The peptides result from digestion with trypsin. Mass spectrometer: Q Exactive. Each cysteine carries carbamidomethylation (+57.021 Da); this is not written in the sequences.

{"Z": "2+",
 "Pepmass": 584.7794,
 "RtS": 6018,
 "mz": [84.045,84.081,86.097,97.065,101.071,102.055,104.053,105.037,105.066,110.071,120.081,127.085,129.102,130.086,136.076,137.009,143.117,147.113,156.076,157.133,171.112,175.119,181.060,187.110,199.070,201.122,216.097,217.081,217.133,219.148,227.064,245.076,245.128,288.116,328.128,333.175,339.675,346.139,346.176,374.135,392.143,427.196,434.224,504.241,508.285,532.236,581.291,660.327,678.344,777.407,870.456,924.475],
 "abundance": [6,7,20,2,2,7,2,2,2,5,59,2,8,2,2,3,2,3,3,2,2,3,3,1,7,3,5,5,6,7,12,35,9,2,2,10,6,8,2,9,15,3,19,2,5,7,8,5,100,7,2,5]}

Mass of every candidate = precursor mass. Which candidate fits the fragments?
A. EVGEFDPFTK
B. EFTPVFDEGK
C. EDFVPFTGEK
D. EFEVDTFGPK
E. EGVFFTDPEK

C
Compare the matched b and y ions: 1 for A, 2 for B, 10 for C, 1 for D and 1 for E.

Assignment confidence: 0.99
Peak annotations:
678.34	y6
120.08	imm. F
245.08	b2
434.22	y4
392.14	b3
227.06	b2-H2O
333.18	y3
374.14	b3-H2O
245.13	int PF
129.10	y1-H2O
581.29	y5
102.06	a1
777.41	y7
532.24	int PFTGE
84.08	imm. K-NH3
217.13	int PF-CO
84.05	imm. E-H2O
339.68	y6 2+
217.08	a2
660.33	y6-H2O
924.48	y8
147.11	y1
130.09	y1-NH3
346.18	int PFT
288.12	int TGE